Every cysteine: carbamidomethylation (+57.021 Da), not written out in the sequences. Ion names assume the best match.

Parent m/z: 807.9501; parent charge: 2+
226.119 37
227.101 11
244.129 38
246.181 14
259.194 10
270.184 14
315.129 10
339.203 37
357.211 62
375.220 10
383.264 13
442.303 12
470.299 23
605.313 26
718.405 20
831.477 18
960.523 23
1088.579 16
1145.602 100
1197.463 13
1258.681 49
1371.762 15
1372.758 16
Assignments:
226.119  b2-H2O+
227.101  b2-NH3+
244.129  b2+
246.181  y2+
315.129  internal GQE
339.203  b3-H2O+
357.211  b3+
375.220  y3+
442.303  a4+
470.299  b4+
605.313  y5+
718.405  y6+
831.477  y7+
960.523  y8+
1088.579  y9+
1145.602  y10+
1258.681  y11+
1371.762  y12+
1372.758  y12+ isotope
Best candidate: DKLIGQEIITEEVK [high, 99%]
Chemical formula: C71H123N17O25
Intensity explained: 91%
Bond coverage: 10 of 13
Measured neutral mass: 1613.886 Da

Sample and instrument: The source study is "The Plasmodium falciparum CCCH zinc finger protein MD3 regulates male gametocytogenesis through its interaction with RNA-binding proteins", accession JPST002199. Peptides were generated by digestion with trypsin. Ions fragmented via HCD.